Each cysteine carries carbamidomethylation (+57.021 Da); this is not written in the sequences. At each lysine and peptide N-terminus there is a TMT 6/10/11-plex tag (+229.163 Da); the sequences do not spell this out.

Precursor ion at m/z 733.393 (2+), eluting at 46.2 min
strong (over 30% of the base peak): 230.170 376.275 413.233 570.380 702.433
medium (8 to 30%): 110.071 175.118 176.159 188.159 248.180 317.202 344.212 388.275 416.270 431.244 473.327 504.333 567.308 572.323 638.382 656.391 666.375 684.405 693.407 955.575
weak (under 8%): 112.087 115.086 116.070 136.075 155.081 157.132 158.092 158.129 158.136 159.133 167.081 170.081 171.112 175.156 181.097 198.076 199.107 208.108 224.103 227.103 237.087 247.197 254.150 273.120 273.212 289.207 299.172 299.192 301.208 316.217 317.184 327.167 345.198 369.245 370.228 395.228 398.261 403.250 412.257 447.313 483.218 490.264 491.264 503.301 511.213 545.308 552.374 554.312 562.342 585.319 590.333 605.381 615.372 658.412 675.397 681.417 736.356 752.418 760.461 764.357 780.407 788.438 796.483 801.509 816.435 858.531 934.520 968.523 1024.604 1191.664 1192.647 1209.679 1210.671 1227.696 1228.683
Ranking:
* NS[+79.9663]PGVPTGAK - very high
Modified residues: phosphorylation on S2
Formula: C55[13C]8H107N14[15N]2O21P
Calculated monoisotopic mass: 1464.7743 Da
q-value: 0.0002
Source protein: Golgin subfamily A member 2 (GOLGA2, Q08379)
Species: Homo sapiens
Precursor neutral mass: 1464.771 Da
Order not shown by the fragments: none
What each peak is: 230.170 = whole tag | 254.150 = internal-PGV | 316.217 = a1 | 327.167 = internal-PTGA | 344.212 = b1 | 376.275 = y1 | 413.233 = b2-H3PO4 | 447.313 = y2 | 483.218 = a2 | 504.333 = y3 | 511.213 = b2 | 567.308 = b4-H3PO4 | 605.381 = y4 | 666.375 = b5-H3PO4 | 684.405 = precursor-H3PO4^2 | 702.433 = y5 | 736.356 = a5 | 764.357 = b5 | 801.509 = y6 | 858.531 = y7 | 955.575 = y8 | 1024.604 = y9-H3PO4

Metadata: The sample originates from Homo sapiens. Sample conditions: strain: KKU-100; material: biliary tract cancer cells; extract: IMAC phosphopeptide enrichment. Protease for the digest: trypsin. Measurements were performed with Q Exactive as the instrument.